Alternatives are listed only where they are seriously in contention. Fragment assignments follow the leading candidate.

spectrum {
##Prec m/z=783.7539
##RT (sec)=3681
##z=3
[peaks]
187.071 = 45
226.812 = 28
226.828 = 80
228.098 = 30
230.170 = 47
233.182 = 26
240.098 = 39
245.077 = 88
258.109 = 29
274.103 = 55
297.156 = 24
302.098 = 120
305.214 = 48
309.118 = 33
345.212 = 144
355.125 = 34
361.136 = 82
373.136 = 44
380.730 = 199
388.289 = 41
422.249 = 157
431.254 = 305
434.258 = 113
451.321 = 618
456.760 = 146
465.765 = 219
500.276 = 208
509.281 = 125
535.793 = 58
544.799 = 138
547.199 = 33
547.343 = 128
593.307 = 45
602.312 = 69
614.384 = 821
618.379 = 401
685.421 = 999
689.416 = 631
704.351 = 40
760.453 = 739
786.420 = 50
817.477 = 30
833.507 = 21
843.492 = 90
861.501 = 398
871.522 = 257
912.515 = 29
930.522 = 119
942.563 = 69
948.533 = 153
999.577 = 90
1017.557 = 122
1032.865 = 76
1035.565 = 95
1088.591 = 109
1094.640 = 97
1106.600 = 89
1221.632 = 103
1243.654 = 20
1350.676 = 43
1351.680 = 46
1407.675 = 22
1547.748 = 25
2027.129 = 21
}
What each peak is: 685.421 (y3); 614.384 (y2); 760.453 (b5); 689.416 (b4); 451.321 (y1); 618.379 (b3); 861.501 (b6); 871.522 (y5); 948.533 (b7); 547.343 (b2); 1017.557 (b8-H2O); 302.098 (internal DEG); 930.522 (b7-H2O); 434.258 (b1); 1088.591 (b9-H2O); 1221.632 (b10); 1035.565 (b8); 999.577 (y7); 843.492 (b6-H2O); 1106.600 (b9); 245.077 (internal DE); 361.136 (internal SSAD); 942.563 (y6); 274.103 (internal SAD); 305.214 (tag ion); 1351.680 (b11 13C); 187.071 (internal AD); 373.136 (internal ADEG); 1350.676 (b11); 240.098 (internal EGA-H2O); 258.109 (internal EGA); 1547.748 (b14-H2O); 833.507 (a6); 1243.654 (y9)
Interpretation: [TMTpro]-ELAAATSSADEGASVAYK[TMTpro] 0.99
Modifications: a TMTpro tag on the N-terminus and a TMTpro tag on K18
Elemental formula: C89[13C]14H167N21[15N]4O36
Theoretical neutral mass: 2348.2357 Da
Error: +1.8 ppm
Matched intensity: 73%
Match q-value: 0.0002
Observed mass: 2348.240 Da
Order not fixed by the main ion series: S14-V15

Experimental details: The proteins were cleaved with trypsin. Note that the instrument was Orbitrap Fusion Lumos.